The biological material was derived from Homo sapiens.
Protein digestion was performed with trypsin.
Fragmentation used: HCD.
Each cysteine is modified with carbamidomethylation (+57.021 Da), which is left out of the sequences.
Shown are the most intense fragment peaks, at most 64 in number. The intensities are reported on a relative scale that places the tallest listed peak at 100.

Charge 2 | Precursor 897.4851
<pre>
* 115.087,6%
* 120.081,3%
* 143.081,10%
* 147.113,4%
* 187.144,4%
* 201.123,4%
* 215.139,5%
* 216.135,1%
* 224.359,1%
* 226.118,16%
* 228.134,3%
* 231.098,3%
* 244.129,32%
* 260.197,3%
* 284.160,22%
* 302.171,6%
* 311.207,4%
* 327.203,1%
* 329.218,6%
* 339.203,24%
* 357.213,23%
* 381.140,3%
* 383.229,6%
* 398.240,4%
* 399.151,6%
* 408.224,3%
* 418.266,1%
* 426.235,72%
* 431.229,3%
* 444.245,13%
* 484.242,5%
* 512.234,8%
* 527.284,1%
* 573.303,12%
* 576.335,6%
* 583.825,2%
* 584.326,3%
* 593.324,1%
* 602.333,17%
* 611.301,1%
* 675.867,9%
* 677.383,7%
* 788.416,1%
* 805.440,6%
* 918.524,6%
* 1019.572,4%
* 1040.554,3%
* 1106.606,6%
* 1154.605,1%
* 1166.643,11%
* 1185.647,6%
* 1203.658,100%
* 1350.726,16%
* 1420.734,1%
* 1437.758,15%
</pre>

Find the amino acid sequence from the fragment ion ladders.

The precursor's neutral mass is 1792.956 Da, given m/z 897.4851 and charge 2+.

y series, C-terminal end first, starting from the mass of water plus a proton (19.018):
y1 147.113: +128.095 = K
y2 260.197: +113.084 = L/I
y4 418.266: +158.069 = possibly A + S, or G + T (order not shown)
y6 576.335: +158.069 = possibly A + S, or G + T (order not shown)
y7 677.383: +101.048 = T
y8 805.440: +128.057 = Q
y9 918.524: +113.084 = L/I
y10 1019.572: +101.048 = T
y11 1106.606: +87.034 = S
y12 1203.658: +97.052 = P
y13 1350.726: +147.068 = F
y14 1437.758: +87.032 = S
Going from the last y ion to the whole peptide (MH+): 356.20 = a gap (residues unknown)

For the b series, read from the N-terminus and start from a proton (1.007):
b ion 143.081: +142.074 = a mass that would fit A + A
b ion 244.129: +101.048 = T
b ion 357.213: +113.084 = L/I
b ion 444.245: +87.032 = S

So far the sequence reads [gap 142.074]TLSFPSTLQT[gap 158.069][gap 158.069]LK, with masses in place of the unread parts. Any L could be I.

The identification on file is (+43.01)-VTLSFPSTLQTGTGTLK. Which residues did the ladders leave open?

(+43.01)-V weighs 142.074, for the gap of 142.074.
GT weighs 158.069, for the gap of 158.069.
GT weighs 158.069, for the gap of 158.069.
Whole peptide: calculated 1792.957 Da, measured 1792.956.

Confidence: 99%
Annotation:
a1 115.09
imm. F 120.08
b1 143.08
y1 147.11
internal TL-CO 187.14
internal LS 201.12
internal TL 215.14
a2 216.14
b2-H2O 226.12
b2 244.13
y2 260.20
internal TLS-H2O 284.16
internal TLS 302.17
a3 329.22
b3-H2O 339.20
b3 357.21
y4 418.27
b4-H2O 426.24
b4 444.25
internal PSTLQ 527.28
b5-H2O 573.30
y6 576.34
y12-H2O²⁺ 593.32
y12²⁺ 602.33
y13²⁺ 675.87
y7 677.38
y8-NH3 788.42
y8 805.44
y9 918.52
y10 1019.57
y11 1106.61
y12-H2O 1185.65
y12 1203.66
y13 1350.73
y14-NH3 1420.73
y14 1437.76